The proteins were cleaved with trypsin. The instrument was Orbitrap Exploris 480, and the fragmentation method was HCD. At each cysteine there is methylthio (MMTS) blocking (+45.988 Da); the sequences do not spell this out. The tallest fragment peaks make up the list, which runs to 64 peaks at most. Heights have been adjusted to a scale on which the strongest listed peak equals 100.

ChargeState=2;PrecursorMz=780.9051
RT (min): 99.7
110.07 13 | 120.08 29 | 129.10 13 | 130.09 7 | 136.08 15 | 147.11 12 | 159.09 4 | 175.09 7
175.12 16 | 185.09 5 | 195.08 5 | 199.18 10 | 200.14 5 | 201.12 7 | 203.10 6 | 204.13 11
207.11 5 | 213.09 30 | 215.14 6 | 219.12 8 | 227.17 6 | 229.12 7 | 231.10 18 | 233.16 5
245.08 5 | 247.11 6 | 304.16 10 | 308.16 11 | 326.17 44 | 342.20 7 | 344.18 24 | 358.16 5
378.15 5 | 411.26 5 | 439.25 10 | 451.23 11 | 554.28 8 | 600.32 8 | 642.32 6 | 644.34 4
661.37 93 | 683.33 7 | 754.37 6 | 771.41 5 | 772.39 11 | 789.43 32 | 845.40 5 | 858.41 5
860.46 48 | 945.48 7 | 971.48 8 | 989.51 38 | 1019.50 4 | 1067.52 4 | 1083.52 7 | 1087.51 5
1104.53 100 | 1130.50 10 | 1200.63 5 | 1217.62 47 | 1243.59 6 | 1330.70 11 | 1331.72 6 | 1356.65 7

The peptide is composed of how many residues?
A total of 13 residues.

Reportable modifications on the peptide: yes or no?
None to report.

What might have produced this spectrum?
ETLLDEAQPLFER
P(correct): 99%
Could also be: none in contention

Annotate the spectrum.
mz,ion
175.12,y1
304.16,y2
451.23,y3
661.37,y5
789.43,y6
860.46,y7
989.51,y8
1104.53,y9
1217.62,y10
1330.70,y11
231.10,b2
344.18,b3
644.34,y5-NH3
771.41,y6-H2O
1087.51,y9-NH3
213.09,b2-H2O
326.17,b3-H2O
439.25,b4-H2O
554.28,b5-H2O
683.33,b6-H2O
754.37,b7-H2O
203.10,a2
772.39,precursor-NH3^2
199.18,internal LL-CO
201.12,internal LD-CO
215.14,internal TL
227.17,internal LL
229.12,internal LD
245.08,internal DE
342.20,internal LLD
358.16,internal LDE
120.08,Imm-F

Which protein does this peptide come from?
Deoxyhypusine hydroxylase (Dohh, Q5PPJ4), residues 164 to 176 (not unique: other genes encoding it, 1).

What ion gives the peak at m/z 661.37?
m/z 661.37 = y5; the last 5 residues (PLFER), charge 1+.

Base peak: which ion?
m/z 1104.53: y9, the last 9 residues (DEAQPLFER), charge 1+.

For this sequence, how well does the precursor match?
Against the calculated m/z of 780.8988, the error is +8.0 ppm.